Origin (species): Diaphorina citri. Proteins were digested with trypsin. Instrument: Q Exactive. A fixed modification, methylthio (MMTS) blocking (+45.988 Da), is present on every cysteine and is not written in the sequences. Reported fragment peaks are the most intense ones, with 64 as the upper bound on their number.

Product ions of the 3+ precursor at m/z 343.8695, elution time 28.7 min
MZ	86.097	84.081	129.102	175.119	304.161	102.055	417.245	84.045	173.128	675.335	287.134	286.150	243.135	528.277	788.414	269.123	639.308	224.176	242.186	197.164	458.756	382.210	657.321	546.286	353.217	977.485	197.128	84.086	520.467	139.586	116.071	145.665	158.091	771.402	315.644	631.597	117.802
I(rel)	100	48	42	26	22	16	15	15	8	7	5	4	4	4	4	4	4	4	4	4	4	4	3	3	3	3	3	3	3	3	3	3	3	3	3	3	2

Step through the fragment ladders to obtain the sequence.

Neutral mass 1028.587 Da (precursor m/z 343.8695, 3+).

y series, C-terminal residue first, counted from water plus a proton (19.018):
y1 175.119: +156.101 = R
y2 304.161: +129.042 = E
y3 417.245: +113.084 = L/I
y4 546.286: +129.041 = E
y5 675.335: +129.049 = E
y6 788.414: +113.079 = L/I
Gap from the last y ion to MH+: 241.18 = a mass that would fit K + L/I

What the steps support is <241.18>LEELER; they leave the rest open. Each L may be isoleucine.

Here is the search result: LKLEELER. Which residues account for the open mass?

241.18 = LK (calculated 241.179)
The whole peptide comes to 1028.587 Da, against 1028.587 measured.

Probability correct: 99%
Peak assignments: {"175.119": "y1", "304.161": "y2", "417.245": "y3", "546.286": "y4", "675.335": "y5", "788.414": "y6", "458.756": "y7^2", "242.186": "b2", "158.091": "y1-NH3", "286.150": "y2-H2O", "287.134": "y2-NH3", "528.277": "y4-H2O", "657.321": "y5-H2O", "224.176": "b2-H2O", "243.135": "int(LE)", "84.045": "Imm-E-H2O", "84.081": "Imm-K-NH3", "86.097": "Imm-L/I", "102.055": "Imm-E"}